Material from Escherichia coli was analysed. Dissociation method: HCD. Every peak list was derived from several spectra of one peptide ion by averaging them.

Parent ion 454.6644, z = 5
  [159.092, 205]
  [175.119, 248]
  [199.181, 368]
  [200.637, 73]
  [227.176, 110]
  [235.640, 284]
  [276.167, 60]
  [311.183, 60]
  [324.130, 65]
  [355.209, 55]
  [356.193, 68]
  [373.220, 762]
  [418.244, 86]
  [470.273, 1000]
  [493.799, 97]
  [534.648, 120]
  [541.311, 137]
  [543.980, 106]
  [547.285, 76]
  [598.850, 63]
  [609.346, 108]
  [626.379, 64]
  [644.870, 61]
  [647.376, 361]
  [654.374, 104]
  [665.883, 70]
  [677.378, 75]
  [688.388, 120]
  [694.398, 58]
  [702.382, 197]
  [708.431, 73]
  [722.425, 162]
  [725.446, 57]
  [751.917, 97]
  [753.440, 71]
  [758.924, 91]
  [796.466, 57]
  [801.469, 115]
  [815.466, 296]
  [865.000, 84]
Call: LLDAHKGQLPTRLWVAPPTR
Certainty: 99%
PTMs: none
Molecular formula: C104H169N31O26
Calculated mass: 2268.2855 Da
Intensity explained: 74%
Taxon: Escherichia coli
Residues the ladder does not order: D3-L9, T11-R12
Ion assignments:
159.092 immonium W
175.119 y1
199.181 a2
227.176 b2
235.640 y4++
276.167 y2
324.130 DAH internal
355.209 y3-H2O
356.193 y3-NH3
373.220 y3
470.273 y4
541.311 y5
543.980 b14+++
598.850 y10++
647.376 y11++
654.374 PTRLW internal
665.883 b12++
722.425 b13++
753.440 PTRLWV internal
815.466 b14++
865.000 b15++